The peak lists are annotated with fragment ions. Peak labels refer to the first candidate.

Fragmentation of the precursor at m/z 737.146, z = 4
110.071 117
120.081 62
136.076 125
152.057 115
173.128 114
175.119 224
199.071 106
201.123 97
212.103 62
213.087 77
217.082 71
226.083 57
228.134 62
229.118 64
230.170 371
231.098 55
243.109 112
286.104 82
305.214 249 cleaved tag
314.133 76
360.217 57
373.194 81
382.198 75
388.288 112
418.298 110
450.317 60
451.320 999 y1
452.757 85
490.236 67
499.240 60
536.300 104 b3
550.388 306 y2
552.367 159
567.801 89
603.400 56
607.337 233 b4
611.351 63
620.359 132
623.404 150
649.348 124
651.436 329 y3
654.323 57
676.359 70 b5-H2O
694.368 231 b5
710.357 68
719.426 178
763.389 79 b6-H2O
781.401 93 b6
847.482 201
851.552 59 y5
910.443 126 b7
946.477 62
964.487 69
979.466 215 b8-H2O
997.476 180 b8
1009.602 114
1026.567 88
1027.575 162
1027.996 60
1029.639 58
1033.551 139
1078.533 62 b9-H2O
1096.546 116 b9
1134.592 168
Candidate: (tmtpro)-SSGASSESVQTVNQAEVESLTVK(tmtpro)
Confidence in the match: very strong
Elemental formula: C111[13C]14H211N29[15N]4O47 | Theoretical neutral mass: 2944.5486 Da | Cleavages seen: 11 of 22 | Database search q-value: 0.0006 | Species: Homo sapiens | Residues the ladder does not order: S1-G3, Q10-E18, S19-L20

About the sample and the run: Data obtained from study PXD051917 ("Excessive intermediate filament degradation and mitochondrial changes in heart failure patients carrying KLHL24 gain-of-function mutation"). The material is from Homo sapiens. For digestion, trypsin was used. Acquisition: HCD on Orbitrap Exploris 480.